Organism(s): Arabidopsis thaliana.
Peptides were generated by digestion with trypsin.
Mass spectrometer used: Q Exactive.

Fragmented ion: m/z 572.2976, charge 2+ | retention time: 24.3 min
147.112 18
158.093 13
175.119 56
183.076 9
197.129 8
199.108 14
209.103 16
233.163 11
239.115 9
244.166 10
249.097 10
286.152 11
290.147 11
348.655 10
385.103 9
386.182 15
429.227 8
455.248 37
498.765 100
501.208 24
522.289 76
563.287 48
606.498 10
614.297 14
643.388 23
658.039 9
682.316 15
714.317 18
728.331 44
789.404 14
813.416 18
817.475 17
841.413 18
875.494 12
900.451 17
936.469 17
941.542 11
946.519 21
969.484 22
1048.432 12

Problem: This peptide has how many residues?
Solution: A total of 10 residues.

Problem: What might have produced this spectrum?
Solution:
#1 WQAVENLGAR, probability 90%

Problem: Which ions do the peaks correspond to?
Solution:
| m/z | ion |
|---|---|
| 175.119 | y1 |
| 563.287 | prec-H2O++ |
| 728.331 | b6 |
| 969.484 | b9 |
| 841.413 | b7 |
| 386.182 | b3 |
| 614.297 | b5 |
| 158.093 | y1-NH3 |
| 286.152 | y3-NH3 |

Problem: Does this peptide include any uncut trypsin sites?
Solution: None present.

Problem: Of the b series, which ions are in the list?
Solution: b3, b5, b6, b7 and b9.

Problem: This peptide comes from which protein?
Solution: Threonine dehydratase (At3g10050, Q8GUG5), residues 197 to 206.

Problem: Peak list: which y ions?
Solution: y1.